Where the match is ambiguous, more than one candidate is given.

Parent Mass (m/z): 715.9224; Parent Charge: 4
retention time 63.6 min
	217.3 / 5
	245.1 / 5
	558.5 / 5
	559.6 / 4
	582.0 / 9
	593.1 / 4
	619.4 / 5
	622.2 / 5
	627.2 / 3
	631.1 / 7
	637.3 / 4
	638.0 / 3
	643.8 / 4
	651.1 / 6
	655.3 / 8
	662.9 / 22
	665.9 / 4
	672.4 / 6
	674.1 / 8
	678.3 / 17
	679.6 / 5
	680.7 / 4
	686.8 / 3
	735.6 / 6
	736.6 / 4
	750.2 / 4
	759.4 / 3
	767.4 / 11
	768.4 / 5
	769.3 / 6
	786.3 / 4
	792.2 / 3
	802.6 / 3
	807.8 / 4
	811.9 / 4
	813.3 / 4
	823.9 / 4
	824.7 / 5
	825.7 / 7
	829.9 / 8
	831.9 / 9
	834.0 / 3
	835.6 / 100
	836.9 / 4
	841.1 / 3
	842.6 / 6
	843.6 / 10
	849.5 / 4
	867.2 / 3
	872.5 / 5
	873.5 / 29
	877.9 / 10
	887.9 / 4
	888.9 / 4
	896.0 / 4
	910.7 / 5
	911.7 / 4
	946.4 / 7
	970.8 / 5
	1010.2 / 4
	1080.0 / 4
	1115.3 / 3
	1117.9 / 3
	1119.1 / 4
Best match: MLIPKENRKAIHQALFQQGVLVAKK [0.90]
PTMs: none
Formula: C130H222N38O32S
Precursor error: -1.0 ppm
Bond coverage: 5 of 24
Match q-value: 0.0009
Protein match: Small ribosomal subunit protein eS10B (rps1002, O13614)
Protein positions: 1-25
Species: Schizosaccharomyces pombe
Neutral mass: 2859.660 Da
Annotation: y5 at 558.5, y8 at 842.6, y22+++ at 835.6, b2 at 245.1, b15+++ at 582.0, b17+++ at 674.1, y15-NH3++ or y15-H2O++ at 831.9

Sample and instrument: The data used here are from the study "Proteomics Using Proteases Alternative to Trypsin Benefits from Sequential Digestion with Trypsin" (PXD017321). Origin (species): Schizosaccharomyces pombe OY26. Sample conditions: strain: oy26; material: whole cell lysate; extract: in-gel digest with AspN. The peptides come from proteins digested with Asp-N. Acquisition: CID on LTQ Orbitrap Elite. Fragment masses are of low resolution, good to about 0.5 m/z.